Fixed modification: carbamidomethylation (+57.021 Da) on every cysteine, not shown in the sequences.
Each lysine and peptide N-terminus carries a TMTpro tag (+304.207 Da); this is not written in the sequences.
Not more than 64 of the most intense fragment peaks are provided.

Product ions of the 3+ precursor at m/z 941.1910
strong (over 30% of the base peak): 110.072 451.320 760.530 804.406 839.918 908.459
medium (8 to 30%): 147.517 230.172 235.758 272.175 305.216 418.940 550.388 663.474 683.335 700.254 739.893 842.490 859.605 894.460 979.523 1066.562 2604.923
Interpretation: AISHEHSPSDLEAHFVPLVK, 0.99
Modified residues: only the fixed ones
Formula: C116[13C]14H203N29[15N]4O36
Calculated monoisotopic mass: 2820.5420 Da
Share of listed intensity explained: 74%
Cleavages seen: 12 of 19
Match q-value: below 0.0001
Protein match: Serine/threonine-protein phosphatase 2A 65 kDa regulatory subunit A alpha isoform (Ppp2r1a, Q76MZ3)
Position in protein: 114-133
Taxon: Mus musculus
Neutral mass: 2820.551 Da
Order not shown by the fragments: A1-H6, P8-D10
Assignments: 760.530 = y4, 804.406 = b12++, 839.918 = b13++, 110.072 = imm(H), 908.459 = b14++, 451.320 = y1, 1066.562 = b7, 683.335 = b10++, 550.388 = y2, 859.605 = y5, 305.216 = cleaved tag, 979.523 = b6, 739.893 = b11++, 663.474 = y3

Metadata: Organism of origin: Mus musculus. Recorded for this sample: material: medial prefrontal cortex. Proteins were cut into peptides with trypsin. Measurements were performed with Orbitrap Fusion Lumos as the instrument.